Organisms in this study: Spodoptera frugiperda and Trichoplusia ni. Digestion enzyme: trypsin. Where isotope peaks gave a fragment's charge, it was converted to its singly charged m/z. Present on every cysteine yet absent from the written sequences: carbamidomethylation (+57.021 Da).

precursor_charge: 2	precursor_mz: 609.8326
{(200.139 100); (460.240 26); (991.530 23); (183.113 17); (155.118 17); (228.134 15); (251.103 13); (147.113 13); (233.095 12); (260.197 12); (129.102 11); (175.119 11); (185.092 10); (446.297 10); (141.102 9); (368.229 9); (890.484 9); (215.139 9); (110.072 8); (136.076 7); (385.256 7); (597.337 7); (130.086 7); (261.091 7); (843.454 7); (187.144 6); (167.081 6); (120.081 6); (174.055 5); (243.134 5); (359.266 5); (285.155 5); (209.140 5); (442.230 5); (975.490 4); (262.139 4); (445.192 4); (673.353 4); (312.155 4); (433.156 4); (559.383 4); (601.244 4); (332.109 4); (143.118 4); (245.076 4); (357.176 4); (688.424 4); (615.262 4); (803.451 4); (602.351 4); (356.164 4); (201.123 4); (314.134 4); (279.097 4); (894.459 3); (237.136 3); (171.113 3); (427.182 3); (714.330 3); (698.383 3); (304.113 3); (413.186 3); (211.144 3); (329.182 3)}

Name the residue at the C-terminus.
K, that is, lysine.

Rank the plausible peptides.
NITSDELSVLK
Match probability: 99%
Competing matches: n/a

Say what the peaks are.
200.14 -> a2, 991.53 -> y9, 228.13 -> b2, 147.11 -> y1, 260.20 -> y2, 129.10 -> y1-H2O, 446.30 -> y4, 890.48 -> y8, 130.09 -> y1-NH3, 359.27 -> y3, 445.19 -> int(SDEL), 312.16 -> b3-NH3, 433.16 -> int(TSDE), 559.38 -> y5, 332.11 -> int(SDE), 688.42 -> y6, 803.45 -> y7, 304.11 -> int(TSD), 329.18 -> b3